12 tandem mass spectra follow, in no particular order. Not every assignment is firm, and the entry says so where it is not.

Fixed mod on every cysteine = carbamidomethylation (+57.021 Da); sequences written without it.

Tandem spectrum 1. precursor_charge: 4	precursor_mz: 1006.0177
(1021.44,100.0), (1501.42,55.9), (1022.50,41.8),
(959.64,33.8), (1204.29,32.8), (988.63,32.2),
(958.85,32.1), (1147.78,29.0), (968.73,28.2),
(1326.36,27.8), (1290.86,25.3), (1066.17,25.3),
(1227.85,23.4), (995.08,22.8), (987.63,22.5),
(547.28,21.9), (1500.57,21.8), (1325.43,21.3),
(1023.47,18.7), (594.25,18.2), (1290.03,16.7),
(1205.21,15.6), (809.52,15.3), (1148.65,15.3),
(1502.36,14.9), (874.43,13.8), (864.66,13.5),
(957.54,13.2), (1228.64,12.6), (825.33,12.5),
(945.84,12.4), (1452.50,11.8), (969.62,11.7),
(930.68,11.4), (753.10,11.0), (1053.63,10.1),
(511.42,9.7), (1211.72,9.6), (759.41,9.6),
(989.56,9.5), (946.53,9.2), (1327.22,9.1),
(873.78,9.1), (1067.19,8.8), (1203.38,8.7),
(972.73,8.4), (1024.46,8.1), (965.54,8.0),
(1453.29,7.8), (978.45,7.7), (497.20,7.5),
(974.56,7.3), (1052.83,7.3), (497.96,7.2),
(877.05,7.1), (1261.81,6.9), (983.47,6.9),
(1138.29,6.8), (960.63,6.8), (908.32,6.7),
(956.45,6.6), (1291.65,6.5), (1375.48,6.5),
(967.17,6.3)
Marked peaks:
511.42 → b9++
547.28 → y5
753.10 → y14++
759.41 → y7
809.52 → y15++
825.33 → b7
864.66 → b17++
958.85 → y18++
968.73 → y28+++
972.73 → y9
1021.44 → b9
1022.50 → b9 iso1
1066.17 → y20++
1138.29 → b22++
1147.78 → y21++
1204.29 → y22++
1261.81 → y23++
1290.03 → y24++
1375.48 → y26++
1452.50 → y28++
ID: ILDAHM(+15.99)QPVPPGVAGDLYLTGIQ(+0.98)LAQGYLGRPDLTASR
Est. probability: 0.60
Not ruled out: ILDAH(+15.99)MQPVPPGVAGDLYLTGIQ(+0.98)LAQGYLGRPDLTASR, probability 0.15; ILDAHM(+15.99)QPVPPGVAGDLYLTGIQLAQ(+0.98)GYLGRPDLTASR, probability 0.15
The site of the modification is ambiguous.
Precursor neutral mass: 4020.042 Da

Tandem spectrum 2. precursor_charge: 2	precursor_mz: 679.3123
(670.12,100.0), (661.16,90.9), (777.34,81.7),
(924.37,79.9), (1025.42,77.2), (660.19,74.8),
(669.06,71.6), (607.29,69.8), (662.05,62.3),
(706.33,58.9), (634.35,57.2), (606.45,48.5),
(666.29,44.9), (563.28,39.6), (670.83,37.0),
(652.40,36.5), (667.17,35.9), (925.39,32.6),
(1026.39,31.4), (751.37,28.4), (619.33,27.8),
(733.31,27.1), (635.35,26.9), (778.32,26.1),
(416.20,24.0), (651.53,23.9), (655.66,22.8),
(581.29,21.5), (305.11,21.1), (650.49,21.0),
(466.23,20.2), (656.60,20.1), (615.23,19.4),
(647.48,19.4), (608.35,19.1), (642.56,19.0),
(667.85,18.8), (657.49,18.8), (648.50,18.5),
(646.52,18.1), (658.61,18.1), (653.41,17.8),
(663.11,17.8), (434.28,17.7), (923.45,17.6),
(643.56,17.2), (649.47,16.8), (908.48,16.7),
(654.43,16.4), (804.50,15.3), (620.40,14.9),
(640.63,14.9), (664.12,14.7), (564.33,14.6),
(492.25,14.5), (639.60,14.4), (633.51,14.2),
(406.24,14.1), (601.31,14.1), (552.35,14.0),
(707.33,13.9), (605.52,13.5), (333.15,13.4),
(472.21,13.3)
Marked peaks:
305.11 → a4
333.15 → b4
406.24 → a5
416.20 → b5-H2O
434.28 → b5
492.25 → y4
563.28 → b6-H2O
564.33 → b6-H2O iso1
581.29 → b6
607.29 → y5
608.35 → y5 iso1
615.23 → y11++
652.40 → b7
653.41 → b7 iso1
670.12 → p-H2O++
706.33 → y6
707.33 → y6 iso1
733.31 → b8-H2O
751.37 → b8
777.34 → y7
778.32 → y7 iso1
924.37 → y8
925.39 → y8 iso1
1025.42 → y9
1026.39 → y9 iso1
ID: GAGFTFAVDDTQ(+0.98)K
Est. probability: 0.95
Not ruled out: none close
Molecular formula: C60H88N14O22
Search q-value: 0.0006
Precursor neutral mass: 1356.610 Da
Order not fixed by the main ion series: G1-A2, G3-F4, D10-K13

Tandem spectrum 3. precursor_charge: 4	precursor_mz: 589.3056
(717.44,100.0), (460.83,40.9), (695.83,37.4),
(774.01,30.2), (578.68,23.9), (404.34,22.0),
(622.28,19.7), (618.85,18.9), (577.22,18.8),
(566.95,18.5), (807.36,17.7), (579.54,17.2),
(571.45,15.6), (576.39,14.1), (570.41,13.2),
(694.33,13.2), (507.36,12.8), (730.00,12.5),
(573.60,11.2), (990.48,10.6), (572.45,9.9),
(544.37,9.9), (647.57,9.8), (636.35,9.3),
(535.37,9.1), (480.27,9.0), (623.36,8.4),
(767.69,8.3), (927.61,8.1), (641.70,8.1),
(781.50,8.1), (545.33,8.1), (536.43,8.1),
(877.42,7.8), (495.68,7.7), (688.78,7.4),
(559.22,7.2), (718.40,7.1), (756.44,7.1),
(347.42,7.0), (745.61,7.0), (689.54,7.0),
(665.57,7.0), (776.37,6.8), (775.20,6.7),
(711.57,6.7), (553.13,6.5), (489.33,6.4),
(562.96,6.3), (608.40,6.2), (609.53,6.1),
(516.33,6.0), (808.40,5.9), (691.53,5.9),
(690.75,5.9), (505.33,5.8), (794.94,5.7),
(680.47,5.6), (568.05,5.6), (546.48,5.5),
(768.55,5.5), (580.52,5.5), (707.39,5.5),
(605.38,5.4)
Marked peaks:
404.34 → b7++
460.83 → b8++
688.78 → y12++
694.33 → b6
717.44 → y13++
774.01 → y14++
807.36 → b7
808.40 → b7 iso1
ID: HEEVQALLGDAGIIADQDRFR picked at isotope +1
Est. probability: 0.75
Not ruled out: none close
Precursor neutral mass: 2353.193 Da (M+1 peak)

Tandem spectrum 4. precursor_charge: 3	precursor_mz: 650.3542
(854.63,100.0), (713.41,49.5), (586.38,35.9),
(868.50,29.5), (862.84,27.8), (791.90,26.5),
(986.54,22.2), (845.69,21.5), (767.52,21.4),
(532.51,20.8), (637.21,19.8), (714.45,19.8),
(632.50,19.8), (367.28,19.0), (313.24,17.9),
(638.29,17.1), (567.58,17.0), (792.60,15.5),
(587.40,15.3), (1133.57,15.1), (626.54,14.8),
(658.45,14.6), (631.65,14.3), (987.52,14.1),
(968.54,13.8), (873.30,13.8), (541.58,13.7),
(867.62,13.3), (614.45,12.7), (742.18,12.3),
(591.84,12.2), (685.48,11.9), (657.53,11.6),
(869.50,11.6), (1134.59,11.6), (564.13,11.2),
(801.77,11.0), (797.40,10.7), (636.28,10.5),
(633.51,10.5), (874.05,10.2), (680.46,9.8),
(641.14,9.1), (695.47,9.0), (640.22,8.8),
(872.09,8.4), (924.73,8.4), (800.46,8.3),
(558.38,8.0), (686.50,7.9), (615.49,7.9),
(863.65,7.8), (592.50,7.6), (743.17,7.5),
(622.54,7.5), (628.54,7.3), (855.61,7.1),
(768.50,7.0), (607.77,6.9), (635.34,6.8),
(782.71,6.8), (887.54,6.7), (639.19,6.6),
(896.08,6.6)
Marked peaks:
367.28 → y3
541.58 → b11++
591.84 → b12++
626.54 → b13-H2O++
635.34 → b13++
680.46 → y6
767.52 → y7
768.50 → y7 iso1
791.90 → b16++
854.63 → y16++
867.62 → b9
868.50 → y8
869.50 → y8 iso1
968.54 → b10
ID: GAIPTQSVLTITSN(+0.98)VVYGK
Est. probability: 0.85
Not ruled out: none close
Molecular formula: C87H145N21O29
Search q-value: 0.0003
Precursor neutral mass: 1948.041 Da
Order not fixed by the main ion series: G1-I3, P4-L9, N14-V16, Y17-K19

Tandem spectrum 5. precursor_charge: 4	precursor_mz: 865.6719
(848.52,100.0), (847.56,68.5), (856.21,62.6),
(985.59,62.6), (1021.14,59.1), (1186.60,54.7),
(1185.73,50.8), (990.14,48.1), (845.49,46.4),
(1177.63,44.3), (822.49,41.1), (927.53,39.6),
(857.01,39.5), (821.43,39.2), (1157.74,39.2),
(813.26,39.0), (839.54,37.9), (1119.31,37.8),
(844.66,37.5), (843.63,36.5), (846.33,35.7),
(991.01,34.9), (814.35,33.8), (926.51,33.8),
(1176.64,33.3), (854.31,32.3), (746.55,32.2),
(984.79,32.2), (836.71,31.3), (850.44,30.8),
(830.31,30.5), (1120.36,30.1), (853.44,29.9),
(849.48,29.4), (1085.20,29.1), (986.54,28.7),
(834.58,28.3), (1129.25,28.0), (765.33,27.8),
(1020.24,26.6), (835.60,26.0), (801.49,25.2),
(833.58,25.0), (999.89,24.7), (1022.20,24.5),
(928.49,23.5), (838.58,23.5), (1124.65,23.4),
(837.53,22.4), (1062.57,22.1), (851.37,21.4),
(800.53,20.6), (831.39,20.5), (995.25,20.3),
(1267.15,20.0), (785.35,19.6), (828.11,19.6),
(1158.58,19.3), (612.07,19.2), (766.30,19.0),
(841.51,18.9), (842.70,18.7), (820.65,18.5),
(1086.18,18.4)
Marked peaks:
746.55 → b15++
927.53 → b9
928.49 → b9 iso1
984.79 → y17++
1085.20 → y19++
1185.73 → y22++
1267.15 → y23++
ID: AAN(+0.98)KFPAIIYGGSEAPIAIELDHDQVM(+15.99)NMQAK
Est. probability: 0.25
Not ruled out: AANKFPAIIYGGSEAPIAIELDHDQVM(+15.99)N(+0.98)MQAK, probability 0.15; AANKFPAIIYGGSEAPIAIELDHDQ(+0.98)VM(+15.99)NMQAK, probability 0.10; AANKFPAIIYGGSEAPIAIELDHDQVM(+15.99)NMQ(+0.98)AK, probability 0.10
The site of the modification is ambiguous.
Precursor neutral mass: 3458.658 Da

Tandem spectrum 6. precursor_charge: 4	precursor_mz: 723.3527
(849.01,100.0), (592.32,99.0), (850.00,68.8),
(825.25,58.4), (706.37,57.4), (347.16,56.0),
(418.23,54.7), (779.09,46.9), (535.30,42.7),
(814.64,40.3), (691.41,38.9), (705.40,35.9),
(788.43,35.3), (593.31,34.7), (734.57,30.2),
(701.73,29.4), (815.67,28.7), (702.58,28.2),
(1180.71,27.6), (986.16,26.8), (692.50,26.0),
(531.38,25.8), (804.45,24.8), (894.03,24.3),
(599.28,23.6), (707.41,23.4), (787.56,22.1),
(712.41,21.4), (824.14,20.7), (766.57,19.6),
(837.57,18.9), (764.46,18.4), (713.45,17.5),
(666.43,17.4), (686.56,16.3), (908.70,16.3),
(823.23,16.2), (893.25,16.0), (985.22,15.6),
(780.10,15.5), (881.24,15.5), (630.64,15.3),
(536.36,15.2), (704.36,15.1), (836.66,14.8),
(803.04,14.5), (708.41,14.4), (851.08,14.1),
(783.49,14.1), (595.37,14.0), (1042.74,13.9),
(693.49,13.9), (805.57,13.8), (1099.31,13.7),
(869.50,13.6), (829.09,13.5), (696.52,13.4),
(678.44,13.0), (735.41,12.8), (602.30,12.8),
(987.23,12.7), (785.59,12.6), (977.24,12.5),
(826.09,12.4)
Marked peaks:
347.16 → y3
418.23 → y4
531.38 → y5
599.28 → b6
602.30 → y6
712.41 → b7
783.49 → b8
788.43 → y8
824.14 → y15++
1180.71 → b22++
ID: DAVEALLAQYGLADCVHYLGQ(+0.98)ALAGDR
Est. probability: 0.65
Not ruled out: DAVEALLAQ(+0.98)YGLADCVHYLGQALAGDR, probability 0.10
The site of the modification is ambiguous.
Precursor neutral mass: 2889.382 Da

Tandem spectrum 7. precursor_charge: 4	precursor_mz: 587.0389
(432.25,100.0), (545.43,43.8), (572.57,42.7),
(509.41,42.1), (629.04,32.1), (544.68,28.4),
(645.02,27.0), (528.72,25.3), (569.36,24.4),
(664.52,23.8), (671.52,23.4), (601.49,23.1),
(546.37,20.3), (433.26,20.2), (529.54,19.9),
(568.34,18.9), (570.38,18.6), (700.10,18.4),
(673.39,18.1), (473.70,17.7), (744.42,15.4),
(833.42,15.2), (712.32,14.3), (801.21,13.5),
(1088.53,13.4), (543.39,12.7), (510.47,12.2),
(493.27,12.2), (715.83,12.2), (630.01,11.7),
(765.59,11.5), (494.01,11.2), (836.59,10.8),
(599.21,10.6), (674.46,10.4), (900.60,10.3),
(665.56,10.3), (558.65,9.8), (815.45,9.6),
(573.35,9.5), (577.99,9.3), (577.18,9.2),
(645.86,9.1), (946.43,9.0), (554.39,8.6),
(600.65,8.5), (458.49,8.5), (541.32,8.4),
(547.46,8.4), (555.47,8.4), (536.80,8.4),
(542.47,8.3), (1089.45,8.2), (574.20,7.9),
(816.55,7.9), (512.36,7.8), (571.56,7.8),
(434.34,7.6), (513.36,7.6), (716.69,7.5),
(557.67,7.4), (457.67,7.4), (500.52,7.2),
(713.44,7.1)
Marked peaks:
432.25 → y3
433.26 → y3 iso1
457.67 → y8++
509.41 → b10++
545.43 → y4
546.37 → y4 iso1
572.57 → y11++
601.49 → b12++
629.04 → y12++
645.02 → b13++
664.52 → y13++
671.52 → b14-H2O++
673.39 → y5
674.46 → y5 iso1
700.10 → y14++
715.83 → b15++
744.42 → y6
765.59 → b16++
801.21 → b17++
815.45 → y7
833.42 → b8
836.59 → b18++
946.43 → b9
1088.53 → b11
1089.45 → b11 iso1
ID: DANNMTDALAALSAAVAAQLPCR picked at isotope +1
Est. probability: 0.99
Not ruled out: none close
Molecular formula: C96H162N30O34S2
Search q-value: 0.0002
Precursor neutral mass: 2344.126 Da (M+1 peak)
Order not fixed by the main ion series: D1-A8, P21-R23

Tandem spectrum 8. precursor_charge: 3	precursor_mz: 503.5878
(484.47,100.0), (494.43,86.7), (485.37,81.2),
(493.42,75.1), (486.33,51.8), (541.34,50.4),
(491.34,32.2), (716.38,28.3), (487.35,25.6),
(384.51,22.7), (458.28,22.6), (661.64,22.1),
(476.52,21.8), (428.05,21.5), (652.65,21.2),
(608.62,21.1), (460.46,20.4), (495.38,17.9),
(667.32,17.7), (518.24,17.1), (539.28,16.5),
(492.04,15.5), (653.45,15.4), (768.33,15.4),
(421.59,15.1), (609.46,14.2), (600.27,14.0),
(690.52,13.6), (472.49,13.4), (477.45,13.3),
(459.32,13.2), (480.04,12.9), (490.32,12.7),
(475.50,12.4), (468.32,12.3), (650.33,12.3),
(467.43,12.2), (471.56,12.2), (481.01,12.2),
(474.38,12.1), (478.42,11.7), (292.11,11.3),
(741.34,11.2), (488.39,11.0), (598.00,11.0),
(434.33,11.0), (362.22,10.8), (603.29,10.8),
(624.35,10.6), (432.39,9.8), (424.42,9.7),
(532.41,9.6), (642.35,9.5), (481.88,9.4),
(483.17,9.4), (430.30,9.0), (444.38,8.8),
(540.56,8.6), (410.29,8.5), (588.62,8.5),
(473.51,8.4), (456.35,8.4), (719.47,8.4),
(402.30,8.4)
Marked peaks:
434.33 → y8++
484.47 → y9++
539.28 → y5
541.34 → b6 or y10++
598.00 → y11++
642.35 → b7
650.33 → y6-NH3
667.32 → y6
741.34 → b8
768.33 → y7
ID: GEGAILTVTQN(+0.98)GYGK
Est. probability: 0.95
Not ruled out: none close
Molecular formula: C65H105N17O24
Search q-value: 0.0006
Precursor neutral mass: 1507.742 Da
Order not fixed by the main ion series: G1-A4, N11-K15

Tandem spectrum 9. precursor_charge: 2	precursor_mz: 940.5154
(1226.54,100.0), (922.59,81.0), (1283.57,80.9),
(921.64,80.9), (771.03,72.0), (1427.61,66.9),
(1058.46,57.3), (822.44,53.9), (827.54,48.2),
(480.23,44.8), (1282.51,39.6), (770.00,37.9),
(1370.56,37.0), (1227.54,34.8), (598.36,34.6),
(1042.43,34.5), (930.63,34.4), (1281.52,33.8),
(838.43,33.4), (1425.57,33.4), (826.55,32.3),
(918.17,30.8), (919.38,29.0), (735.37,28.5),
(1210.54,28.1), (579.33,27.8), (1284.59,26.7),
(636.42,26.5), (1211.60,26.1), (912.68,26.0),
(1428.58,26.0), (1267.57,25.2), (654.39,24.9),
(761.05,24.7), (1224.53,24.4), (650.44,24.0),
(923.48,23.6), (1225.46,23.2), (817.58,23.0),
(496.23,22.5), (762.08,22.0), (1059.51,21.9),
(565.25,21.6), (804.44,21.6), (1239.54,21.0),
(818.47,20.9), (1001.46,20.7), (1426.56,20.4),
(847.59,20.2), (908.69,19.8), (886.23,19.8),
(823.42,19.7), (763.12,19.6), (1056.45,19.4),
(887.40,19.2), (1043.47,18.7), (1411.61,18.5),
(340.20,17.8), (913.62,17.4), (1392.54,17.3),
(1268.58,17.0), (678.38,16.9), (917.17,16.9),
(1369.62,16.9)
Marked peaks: nothing assigned
ID: no reliable match
Precursor neutral mass: 1879.016 Da

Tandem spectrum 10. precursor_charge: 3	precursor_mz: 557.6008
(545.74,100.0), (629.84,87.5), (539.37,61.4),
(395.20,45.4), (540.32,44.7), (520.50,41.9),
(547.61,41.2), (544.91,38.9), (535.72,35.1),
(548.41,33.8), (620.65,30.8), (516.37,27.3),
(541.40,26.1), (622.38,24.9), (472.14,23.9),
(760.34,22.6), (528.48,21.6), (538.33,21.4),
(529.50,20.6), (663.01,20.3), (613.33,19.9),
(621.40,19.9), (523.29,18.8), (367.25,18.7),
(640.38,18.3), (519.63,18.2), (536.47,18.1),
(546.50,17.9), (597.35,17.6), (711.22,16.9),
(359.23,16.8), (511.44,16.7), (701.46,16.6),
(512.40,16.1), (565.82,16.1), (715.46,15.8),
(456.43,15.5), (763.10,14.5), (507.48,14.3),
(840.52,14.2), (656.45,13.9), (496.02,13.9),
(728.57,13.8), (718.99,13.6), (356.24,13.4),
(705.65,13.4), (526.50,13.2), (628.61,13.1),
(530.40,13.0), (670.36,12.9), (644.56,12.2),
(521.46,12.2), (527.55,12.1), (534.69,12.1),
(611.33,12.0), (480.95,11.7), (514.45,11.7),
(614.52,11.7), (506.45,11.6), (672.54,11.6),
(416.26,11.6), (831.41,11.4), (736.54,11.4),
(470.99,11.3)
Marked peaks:
356.24 → b7++
395.20 → b4-H2O
416.26 → y7++
456.43 → b9++
480.95 → y8++
516.37 → y9++
565.82 → y10++
597.35 → y5
622.38 → b6-H2O
629.84 → y11++
640.38 → b6
760.34 → y6
831.41 → y7
840.52 → b8
ID: ELAVQVAEAM(+31.99)TDFSK
Est. probability: 0.85
Not ruled out: none close
Molecular formula: C71H115N17O27S
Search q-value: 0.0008
Precursor neutral mass: 1669.781 Da
Order not fixed by the main ion series: E1-V4, T11-K15

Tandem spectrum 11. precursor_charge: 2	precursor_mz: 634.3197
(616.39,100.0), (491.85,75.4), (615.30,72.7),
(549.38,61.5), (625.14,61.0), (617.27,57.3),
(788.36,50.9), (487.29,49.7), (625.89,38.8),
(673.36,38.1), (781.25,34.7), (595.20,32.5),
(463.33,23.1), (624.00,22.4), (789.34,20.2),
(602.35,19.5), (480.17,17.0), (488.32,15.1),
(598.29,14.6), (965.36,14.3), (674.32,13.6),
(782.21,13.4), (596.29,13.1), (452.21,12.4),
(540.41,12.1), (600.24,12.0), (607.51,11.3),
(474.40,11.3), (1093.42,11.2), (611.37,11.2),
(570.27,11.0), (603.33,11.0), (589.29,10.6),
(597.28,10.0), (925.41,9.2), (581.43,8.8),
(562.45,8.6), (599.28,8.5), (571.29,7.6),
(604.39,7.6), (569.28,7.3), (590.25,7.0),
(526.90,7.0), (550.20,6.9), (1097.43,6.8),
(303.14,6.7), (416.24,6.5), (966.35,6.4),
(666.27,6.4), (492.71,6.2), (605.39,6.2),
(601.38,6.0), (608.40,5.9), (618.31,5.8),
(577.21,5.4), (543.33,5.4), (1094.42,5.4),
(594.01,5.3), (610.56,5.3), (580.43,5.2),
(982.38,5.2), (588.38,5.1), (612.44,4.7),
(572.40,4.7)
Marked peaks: nothing assigned
ID: unidentified
Precursor neutral mass: 1266.625 Da

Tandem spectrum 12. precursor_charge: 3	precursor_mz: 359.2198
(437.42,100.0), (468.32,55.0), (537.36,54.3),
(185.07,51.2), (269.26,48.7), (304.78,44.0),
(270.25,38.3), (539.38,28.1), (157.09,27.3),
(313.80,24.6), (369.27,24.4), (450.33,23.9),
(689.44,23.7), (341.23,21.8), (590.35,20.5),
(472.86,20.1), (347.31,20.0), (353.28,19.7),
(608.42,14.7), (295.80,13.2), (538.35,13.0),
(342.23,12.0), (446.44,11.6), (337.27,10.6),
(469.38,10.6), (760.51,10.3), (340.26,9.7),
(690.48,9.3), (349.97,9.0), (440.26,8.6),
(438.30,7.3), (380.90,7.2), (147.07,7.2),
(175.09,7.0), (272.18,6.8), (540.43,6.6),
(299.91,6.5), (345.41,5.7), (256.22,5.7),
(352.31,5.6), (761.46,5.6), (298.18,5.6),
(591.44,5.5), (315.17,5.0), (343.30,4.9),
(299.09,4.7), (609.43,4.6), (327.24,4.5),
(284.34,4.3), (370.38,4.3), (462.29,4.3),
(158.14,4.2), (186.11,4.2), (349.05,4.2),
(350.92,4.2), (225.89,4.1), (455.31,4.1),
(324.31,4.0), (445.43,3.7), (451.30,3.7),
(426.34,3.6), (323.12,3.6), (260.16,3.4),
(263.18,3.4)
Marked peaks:
147.07 → y1
157.09 → a2
185.07 → b2
269.26 → y4++
295.80 → y5-H2O++
298.18 → b3
304.78 → y5++
313.80 → b7++
337.27 → y2
353.28 → p-H2O+++
369.27 → b4
437.42 → y8-H2O++
446.44 → y8++
450.33 → y3
451.30 → y3 iso1
468.32 → b5
469.38 → b5 iso1
472.86 → y9-H2O++
537.36 → y4
538.35 → y4 iso1
539.38 → b6
540.43 → b6 iso1
590.35 → y5-H2O
591.44 → y5-H2O iso1
608.42 → y5
609.43 → y5 iso1
689.44 → y6-H2O
690.48 → y6-H2O iso1
760.51 → y7-H2O
ID: LAIAVASIW(+3.99)K
Est. probability: 0.90
Not ruled out: none close
Molecular formula: C51H86N12O13
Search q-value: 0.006
Precursor neutral mass: 1074.638 Da
Order not fixed by the main ion series: L1-A2

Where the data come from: The digest was prepared with trypsin. The spectra were recorded on LTQ Orbitrap Velos. Fragment masses are of low resolution, good to about 0.5 m/z.